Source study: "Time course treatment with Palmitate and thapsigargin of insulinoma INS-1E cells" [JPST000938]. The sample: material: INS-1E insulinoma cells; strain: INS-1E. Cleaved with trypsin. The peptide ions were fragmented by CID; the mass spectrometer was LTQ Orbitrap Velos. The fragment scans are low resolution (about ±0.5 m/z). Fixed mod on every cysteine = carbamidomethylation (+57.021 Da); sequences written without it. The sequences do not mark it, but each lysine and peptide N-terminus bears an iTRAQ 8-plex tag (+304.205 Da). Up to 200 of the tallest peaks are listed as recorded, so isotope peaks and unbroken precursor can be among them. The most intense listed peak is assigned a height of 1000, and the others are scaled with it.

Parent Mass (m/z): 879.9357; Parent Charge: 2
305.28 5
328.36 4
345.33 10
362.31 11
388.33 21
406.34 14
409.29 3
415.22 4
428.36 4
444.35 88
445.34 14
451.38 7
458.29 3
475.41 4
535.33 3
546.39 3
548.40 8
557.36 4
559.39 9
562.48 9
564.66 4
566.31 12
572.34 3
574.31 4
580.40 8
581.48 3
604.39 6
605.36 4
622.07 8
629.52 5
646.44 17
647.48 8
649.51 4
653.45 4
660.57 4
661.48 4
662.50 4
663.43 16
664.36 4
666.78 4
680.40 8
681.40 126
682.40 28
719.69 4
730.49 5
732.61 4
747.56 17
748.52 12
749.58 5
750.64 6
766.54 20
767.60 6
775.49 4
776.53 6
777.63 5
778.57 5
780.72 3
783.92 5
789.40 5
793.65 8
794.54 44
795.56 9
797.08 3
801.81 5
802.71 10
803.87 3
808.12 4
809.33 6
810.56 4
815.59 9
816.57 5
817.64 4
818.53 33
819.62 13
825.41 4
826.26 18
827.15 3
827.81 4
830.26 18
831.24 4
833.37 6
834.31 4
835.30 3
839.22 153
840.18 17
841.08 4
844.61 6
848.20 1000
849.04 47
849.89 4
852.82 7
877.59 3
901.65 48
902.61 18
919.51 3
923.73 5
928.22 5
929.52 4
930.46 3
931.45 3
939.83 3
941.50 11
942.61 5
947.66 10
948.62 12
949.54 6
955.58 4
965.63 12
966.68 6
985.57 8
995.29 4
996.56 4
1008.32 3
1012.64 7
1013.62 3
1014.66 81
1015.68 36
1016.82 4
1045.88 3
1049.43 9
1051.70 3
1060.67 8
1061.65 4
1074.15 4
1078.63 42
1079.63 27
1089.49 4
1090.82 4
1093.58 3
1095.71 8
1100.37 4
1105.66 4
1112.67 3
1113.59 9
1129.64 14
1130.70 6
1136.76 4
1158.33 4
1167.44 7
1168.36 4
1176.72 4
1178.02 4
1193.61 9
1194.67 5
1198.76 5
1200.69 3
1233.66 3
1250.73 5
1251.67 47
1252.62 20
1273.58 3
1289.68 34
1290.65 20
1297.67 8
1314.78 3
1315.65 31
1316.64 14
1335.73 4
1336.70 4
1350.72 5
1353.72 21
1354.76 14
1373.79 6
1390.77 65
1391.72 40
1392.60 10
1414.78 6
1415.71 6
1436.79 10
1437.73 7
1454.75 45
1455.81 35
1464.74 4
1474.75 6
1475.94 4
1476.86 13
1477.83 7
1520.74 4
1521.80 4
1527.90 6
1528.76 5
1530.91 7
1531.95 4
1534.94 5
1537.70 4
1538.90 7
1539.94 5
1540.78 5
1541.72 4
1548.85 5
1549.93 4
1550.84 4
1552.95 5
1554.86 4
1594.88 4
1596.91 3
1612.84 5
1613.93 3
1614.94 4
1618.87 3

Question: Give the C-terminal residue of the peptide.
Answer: R, that is, arginine.

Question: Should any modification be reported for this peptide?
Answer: Yes, report oxidation on M5.

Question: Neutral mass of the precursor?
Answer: A neutral mass of 1757.857 Da follows from (m/z − 1.00728) × 2.

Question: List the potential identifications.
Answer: TCDIM[Oxidation]ATSDVLGR (99%)

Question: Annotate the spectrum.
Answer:
444.35: y4
445.34: y4+i
681.40: b3
682.40: b3+i
766.54: a4
794.54: b4
795.56: b4+i
818.53: y8
819.62: y8+i
1078.63: y10
1079.63: y10+i
1315.65: b9
1316.64: b9+i
1353.72: y12
1354.76: y12+i

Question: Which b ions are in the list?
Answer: b3, b4 and b9.

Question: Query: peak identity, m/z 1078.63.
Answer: That peak, m/z 1078.63, is y10: the last 10 residues (IMATSDVLGR), charge 1+.

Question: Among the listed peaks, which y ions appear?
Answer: y4, y8, y10 and y12.